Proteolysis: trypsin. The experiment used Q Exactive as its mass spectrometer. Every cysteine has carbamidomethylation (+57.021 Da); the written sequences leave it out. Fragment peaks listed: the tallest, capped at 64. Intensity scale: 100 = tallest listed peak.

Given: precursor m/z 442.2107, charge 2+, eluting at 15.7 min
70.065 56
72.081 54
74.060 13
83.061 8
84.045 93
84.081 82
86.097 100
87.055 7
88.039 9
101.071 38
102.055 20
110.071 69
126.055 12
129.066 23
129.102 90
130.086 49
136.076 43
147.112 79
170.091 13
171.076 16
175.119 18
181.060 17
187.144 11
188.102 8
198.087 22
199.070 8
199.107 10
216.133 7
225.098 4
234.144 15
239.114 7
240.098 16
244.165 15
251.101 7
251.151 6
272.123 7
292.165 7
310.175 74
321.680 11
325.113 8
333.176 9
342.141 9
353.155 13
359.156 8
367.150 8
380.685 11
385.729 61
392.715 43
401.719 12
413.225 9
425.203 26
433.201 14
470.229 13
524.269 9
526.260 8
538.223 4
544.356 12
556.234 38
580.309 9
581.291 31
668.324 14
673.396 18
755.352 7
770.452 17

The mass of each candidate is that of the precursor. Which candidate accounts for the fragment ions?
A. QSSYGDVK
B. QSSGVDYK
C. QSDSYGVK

Option B. The matched b and y ions number 4 for A, 7 for B and 3 for C.

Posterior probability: 99%
Peak annotations: 147.112: y1 +K, 310.175: y2 +Y, 425.203: y3 +D, 524.269: y4 +V, 581.291: y5 +G, 668.324: y6 +S, 755.352: y7 +S, 129.102: y1-H2O, 130.086: y1-NH3, 292.165: y2-H2O, 198.087: b2-H2O, 199.070: b2-NH3, 342.141: b4-H2O, 556.234: b6-H2O, 101.071: a1, 188.102: a2, 433.201: p-H2O++, 272.123: internal GVD, 359.156: internal SGVD, 72.081: imm. V, 84.045: imm. Q-NH3, 84.081: imm. K-NH3, 88.039: imm. D, 136.076: imm. Y